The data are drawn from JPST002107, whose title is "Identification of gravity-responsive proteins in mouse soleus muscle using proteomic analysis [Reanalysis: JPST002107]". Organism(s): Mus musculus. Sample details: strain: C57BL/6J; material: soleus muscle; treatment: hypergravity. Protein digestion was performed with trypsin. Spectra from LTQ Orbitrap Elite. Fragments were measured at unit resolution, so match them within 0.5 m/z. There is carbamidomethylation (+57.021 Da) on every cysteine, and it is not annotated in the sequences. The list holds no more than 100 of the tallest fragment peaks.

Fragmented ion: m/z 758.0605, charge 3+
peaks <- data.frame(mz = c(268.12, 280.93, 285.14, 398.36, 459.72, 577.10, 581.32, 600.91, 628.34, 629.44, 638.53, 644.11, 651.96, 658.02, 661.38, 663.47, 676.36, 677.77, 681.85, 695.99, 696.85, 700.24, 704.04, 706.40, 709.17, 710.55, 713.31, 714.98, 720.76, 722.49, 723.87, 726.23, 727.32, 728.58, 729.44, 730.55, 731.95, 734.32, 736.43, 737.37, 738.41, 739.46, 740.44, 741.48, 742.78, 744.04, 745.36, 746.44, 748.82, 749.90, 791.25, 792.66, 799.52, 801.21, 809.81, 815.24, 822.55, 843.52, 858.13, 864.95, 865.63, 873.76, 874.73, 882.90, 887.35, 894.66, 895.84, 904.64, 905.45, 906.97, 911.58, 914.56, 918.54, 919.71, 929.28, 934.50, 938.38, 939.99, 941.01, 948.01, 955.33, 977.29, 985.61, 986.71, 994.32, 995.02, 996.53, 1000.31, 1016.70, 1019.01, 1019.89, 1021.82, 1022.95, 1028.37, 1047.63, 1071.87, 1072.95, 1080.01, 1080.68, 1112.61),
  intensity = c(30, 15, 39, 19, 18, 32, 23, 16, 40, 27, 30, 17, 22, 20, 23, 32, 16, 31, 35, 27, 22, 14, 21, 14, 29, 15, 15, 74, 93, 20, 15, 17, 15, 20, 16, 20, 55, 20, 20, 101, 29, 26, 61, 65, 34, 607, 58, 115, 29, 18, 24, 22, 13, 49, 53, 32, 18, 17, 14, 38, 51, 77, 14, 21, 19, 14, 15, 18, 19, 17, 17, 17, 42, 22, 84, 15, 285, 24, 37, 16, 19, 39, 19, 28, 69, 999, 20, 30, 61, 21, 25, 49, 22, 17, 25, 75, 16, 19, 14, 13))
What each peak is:
285.14: b2
661.38: y5
695.99: y12++
720.76: y18+++
745.36: y13++
918.54: y8
919.71: y8 M+1
929.28: y16-H2O++ or y16-NH3++
938.38: y16++
1047.63: y9
Matches:
- IK[Carbamyl]LEQQVDDLEGSLEQEKK (65%)
- [Carbamyl]-IKLEQQVDDLEGSLEQEKK (25%)
The site of the modification is ambiguous.
Measured neutral mass: 2271.160 Da